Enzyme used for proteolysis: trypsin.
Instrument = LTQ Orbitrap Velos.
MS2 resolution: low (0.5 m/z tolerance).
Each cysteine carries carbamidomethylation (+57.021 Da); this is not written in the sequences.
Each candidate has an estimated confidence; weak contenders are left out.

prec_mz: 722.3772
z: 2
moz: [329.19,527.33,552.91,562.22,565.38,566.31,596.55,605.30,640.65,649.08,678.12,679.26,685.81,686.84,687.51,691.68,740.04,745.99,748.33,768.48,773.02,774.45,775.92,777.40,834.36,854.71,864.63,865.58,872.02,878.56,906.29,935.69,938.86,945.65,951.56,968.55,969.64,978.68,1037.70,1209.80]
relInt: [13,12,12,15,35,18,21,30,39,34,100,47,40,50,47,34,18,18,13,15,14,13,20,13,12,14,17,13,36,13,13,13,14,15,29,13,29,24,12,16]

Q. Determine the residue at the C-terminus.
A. Lysine [K].

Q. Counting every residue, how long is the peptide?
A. Length: 15 residues.

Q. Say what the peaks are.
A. 565.38: y5, 777.40: y7, 864.63: y8, 951.56: y9, 1209.80: y13, 605.30: y13^2, 649.08: y14^2, 1037.70: b12, 596.55: y13-H2O^2, 562.22: b7-H2O, 748.33: b9-H2O, 566.31: y5 isotope

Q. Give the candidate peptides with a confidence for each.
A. FSGGGSSSVLGTFIK - 0.99

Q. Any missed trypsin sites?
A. The peptide contains none.

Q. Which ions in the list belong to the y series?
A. y5, y7, y8, y9, y13 and y14.

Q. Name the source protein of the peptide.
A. GH10 domain-containing protein (POPTR_002G113132, A0A3N7FYW9, Populus trichocarpa), residues 583 to 597 (not unique: other genes encoding it, 3).

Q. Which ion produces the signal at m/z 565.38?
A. What appears at m/z 565.38 is y5, namely the last 5 residues (GTFIK), charge 1+.